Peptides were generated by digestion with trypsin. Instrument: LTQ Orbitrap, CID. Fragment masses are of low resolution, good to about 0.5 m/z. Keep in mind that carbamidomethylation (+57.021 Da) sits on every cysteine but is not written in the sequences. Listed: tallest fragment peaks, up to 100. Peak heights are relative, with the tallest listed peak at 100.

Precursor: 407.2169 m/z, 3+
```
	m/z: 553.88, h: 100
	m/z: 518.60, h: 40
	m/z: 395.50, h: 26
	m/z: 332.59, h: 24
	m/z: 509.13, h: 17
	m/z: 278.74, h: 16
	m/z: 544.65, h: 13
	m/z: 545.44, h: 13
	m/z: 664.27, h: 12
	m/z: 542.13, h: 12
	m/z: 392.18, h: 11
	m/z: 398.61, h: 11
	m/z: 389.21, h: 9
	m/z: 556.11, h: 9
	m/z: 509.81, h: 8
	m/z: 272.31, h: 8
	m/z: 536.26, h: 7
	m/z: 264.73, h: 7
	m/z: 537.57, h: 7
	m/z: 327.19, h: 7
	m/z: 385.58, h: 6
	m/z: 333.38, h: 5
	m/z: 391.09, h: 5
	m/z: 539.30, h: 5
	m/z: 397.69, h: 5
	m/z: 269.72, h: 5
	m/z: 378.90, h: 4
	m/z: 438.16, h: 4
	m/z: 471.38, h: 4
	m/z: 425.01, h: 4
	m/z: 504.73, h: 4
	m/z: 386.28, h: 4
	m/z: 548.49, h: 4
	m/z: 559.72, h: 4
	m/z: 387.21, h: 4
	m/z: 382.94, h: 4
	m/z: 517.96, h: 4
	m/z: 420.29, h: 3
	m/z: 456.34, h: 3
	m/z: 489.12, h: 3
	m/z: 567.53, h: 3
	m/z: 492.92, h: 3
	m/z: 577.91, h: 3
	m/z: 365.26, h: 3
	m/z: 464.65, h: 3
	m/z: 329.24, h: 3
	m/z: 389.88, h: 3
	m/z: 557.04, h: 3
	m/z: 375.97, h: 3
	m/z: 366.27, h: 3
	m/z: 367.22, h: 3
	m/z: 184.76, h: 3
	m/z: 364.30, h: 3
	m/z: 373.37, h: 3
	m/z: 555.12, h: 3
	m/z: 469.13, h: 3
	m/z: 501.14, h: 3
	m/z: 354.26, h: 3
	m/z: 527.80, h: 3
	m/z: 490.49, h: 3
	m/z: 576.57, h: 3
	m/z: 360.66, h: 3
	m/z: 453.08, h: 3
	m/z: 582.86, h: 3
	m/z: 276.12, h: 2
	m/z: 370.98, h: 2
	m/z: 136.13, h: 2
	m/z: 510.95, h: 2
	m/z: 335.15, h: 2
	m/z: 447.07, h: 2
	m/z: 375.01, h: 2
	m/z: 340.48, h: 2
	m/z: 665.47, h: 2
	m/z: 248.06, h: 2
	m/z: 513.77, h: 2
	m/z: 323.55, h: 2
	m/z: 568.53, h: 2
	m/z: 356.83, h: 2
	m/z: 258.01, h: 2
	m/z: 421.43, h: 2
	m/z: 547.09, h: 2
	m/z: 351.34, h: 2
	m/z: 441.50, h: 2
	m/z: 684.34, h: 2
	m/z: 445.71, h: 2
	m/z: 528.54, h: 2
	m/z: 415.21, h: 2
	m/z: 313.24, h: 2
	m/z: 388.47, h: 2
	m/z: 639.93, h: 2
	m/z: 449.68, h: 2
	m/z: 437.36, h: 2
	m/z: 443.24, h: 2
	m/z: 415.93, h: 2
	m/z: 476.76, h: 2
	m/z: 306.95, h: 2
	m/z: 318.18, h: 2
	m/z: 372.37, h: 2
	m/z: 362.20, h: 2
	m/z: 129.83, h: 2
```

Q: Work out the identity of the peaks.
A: 136.13 -> imm Y, 278.74 -> b5(2+), 332.59 -> y5(2+), 392.18 -> b7(2+), 438.16 -> y3, 518.60 -> y8(2+), 553.88 -> y9(2+), 556.11 -> b5, 557.04 -> b5+i, 664.27 -> y5

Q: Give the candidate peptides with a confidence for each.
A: LAKNEPEQYK
Estimated probability: 0.99

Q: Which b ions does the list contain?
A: b5 and b7.

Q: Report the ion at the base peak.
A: At m/z 553.88: y9(2+), corresponding to the last 9 residues (AKNEPEQYK), charge 2+.